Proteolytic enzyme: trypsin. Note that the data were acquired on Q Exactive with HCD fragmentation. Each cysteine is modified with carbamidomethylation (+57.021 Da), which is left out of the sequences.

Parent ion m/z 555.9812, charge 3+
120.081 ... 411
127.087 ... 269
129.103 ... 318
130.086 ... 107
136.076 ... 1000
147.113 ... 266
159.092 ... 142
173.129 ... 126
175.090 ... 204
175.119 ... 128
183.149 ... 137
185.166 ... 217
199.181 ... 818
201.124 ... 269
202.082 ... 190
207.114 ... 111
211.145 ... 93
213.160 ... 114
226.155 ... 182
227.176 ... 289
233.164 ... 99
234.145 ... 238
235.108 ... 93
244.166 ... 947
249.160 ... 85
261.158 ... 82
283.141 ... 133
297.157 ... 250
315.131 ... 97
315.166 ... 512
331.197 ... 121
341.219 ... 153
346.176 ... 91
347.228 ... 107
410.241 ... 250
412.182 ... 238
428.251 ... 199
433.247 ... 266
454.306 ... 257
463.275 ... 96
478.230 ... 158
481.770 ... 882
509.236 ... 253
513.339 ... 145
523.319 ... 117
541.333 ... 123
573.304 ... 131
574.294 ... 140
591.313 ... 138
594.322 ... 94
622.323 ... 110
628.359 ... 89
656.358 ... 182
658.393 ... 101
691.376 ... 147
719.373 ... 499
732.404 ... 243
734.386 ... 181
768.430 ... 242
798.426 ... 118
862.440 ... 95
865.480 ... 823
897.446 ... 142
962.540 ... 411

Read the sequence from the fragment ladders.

The precursor ion (m/z 555.9812, charge 3+) has a neutral mass of 1664.922 Da.

From a start of water plus a proton (19.018), the y ions read from the C-terminal end:
y1 147.113: +128.095 = K
y2 244.166: +97.053 = P
y4 454.306: +210.140 = possibly L/I + P (order not shown)
y 768.430: +314.124 = possibly Q + W (order not shown)
y 865.480: +97.050 = P
y 962.540: +97.060 = P
Remainder from the last y ion to MH+: 703.39 = a gap of unknown composition

b ladder, read from the N-terminal end, beginning with a proton (1.007):
b2 227.176: +226.169 = a mass that would fit L/I + L/I
b3 341.219: +114.043 = N
b4 428.251: +87.032 = S
b5 541.333: +113.082 = L/I

Between the cleavages of b 541.333 and y 962.540, by the precursor mass: 163.06 = Y

Reading, N- to C-terminus: [226.169]NSLYPP[314.124][210.140]PK (unresolved stretches are given as masses). I and L are not distinguished.

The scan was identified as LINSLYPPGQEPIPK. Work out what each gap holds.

226.169 = LI (calculated 226.168)
314.124 = GQE (calculated 314.123)
210.140 = PI (calculated 210.137)
The whole peptide comes to 1664.914 Da, against 1664.922 measured.

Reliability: 99%
Ion assignments:
129.103  y1-H2O
130.086  y1-NH3
136.076  Y immonium
147.113  y1
173.129  internal-SL-CO
183.149  internal-PI-CO
199.181  a2
201.124  internal-SL
202.082  internal-NS
211.145  internal-PI
226.155  y2-H2O
227.176  b2
244.166  y2
283.141  internal-PGQ
297.157  internal-INS-H2O
315.131  internal-GQE
315.166  internal-INS
341.219  b3
410.241  b4-H2O
412.182  internal-PGQE
428.251  b4
433.247  y8++
454.306  y4
478.230  internal-NSLY
481.770  y9++
509.236  internal-PPGQE
513.339  a5
523.319  b5-H2O
541.333  b5
622.323  internal-PGQEPI
768.430  y7
865.480  y8
962.540  y9
Looks chimeric with: AMSRPILYSNWLSK, charge 3, m/z 555.98; its peaks: y2 234.145, y3 347.228, b6 656.358, y6 734.386, y7 897.446